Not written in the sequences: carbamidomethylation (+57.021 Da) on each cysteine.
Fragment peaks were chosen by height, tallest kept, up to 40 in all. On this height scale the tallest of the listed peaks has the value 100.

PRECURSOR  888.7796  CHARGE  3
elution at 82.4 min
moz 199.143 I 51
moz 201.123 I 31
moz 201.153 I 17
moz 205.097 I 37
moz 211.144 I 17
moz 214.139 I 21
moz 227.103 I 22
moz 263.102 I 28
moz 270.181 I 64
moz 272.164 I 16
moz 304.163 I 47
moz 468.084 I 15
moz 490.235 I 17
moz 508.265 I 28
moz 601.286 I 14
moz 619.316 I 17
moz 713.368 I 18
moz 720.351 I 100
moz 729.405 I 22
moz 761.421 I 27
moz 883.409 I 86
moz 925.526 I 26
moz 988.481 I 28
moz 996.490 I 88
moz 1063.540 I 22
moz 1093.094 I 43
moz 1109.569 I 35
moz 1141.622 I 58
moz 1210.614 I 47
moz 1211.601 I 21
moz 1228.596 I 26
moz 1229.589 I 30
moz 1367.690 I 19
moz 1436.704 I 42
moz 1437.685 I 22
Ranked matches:
- GFVFYSVGKDQPETILYPDFWR: 90%
Formula: C129H178N28O34
Theoretical neutral mass: 2663.3060 Da
Intensity explained: 54%
Observed mass: 2663.317 Da
Order not shown by the fragments: G1-F2, F4-Q11, P12-E13, P18-D19, F20-R22
Peak identities:
205.097,b2
227.103,int. PE
263.102,int. DF
304.163,b3
490.235,y7-NH3++
508.265,y3
720.351,y5
883.409,y6
996.490,y7
1109.569,y8
1210.614,y9
1228.596,b11
1229.589,b11 iso1
1436.704,y11
1437.685,b13-NH3

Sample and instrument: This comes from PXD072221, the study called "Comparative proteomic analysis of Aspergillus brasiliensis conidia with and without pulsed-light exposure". The sample derives from Aspergillus brasiliensis CBS 101740. The protease here was trypsin. The experiment used Q Exactive HF as its mass spectrometer.